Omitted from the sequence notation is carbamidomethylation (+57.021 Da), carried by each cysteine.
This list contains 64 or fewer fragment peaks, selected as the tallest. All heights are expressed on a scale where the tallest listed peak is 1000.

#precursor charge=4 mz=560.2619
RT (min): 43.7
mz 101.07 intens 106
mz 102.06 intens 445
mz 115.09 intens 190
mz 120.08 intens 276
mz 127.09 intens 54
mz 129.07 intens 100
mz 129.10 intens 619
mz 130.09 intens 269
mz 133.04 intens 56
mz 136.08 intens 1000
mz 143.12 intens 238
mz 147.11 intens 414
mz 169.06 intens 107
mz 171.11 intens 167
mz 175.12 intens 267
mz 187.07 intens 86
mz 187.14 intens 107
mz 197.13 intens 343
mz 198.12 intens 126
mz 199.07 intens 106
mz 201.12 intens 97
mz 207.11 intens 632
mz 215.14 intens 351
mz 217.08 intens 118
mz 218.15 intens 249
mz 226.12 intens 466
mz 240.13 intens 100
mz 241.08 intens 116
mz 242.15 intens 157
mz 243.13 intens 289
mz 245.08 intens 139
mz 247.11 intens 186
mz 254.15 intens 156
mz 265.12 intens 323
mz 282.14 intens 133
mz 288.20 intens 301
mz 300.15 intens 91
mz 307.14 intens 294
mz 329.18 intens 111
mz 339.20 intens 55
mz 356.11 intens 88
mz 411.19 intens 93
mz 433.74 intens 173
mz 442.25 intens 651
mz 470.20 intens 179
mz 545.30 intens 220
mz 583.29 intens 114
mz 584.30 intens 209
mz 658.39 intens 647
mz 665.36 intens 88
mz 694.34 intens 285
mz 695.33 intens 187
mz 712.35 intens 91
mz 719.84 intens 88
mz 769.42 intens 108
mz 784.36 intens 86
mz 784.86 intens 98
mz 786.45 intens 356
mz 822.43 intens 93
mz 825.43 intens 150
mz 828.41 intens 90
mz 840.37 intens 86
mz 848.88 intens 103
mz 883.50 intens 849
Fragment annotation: {"y1 +K": 147.11, "y2 +A": 218.15, "y6": 694.34, "y7 +K": 822.43, "y12++": 719.84, "y13++ +E": 784.36, "y14++ +E": 848.88, "b2 +EG": 187.07, "b3 +L": 300.15, "y1-H2O": 129.10, "y1-NH3": 130.09, "y2-NH3": 201.12, "y3-H2O": 329.18, "y14-NH3++": 840.37, "b2-H2O": 169.06, "b3-H2O": 282.14, "b4-H2O": 411.19, "a1": 102.06, "F immonium": 120.08, "y13++ isotope": 784.86}
Suggested sequence: EGLEIEEDEDEKKAFEEAK - high
Modified residues: none
Molecular formula: C95H148N22O40
Error: -1.7 ppm
Matched intensity: 26%
Cleavages seen: 9 of 18
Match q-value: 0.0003
From protein: Heat shock protein 90 (Q5DK78)
Protein positions: 501-519
Organism: Phaeodactylum tricornutum
Neutral mass: 2237.018 Da

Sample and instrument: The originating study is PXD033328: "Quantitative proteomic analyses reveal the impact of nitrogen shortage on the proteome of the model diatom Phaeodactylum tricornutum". Source species: Phaeodactylum tricornutum. Recorded for this sample: strain: Pt1 CCMP2561; material: cells; time: 7 days. Proteins were digested with trypsin. Which instrument and fragmentation? Q Exactive HF and HCD.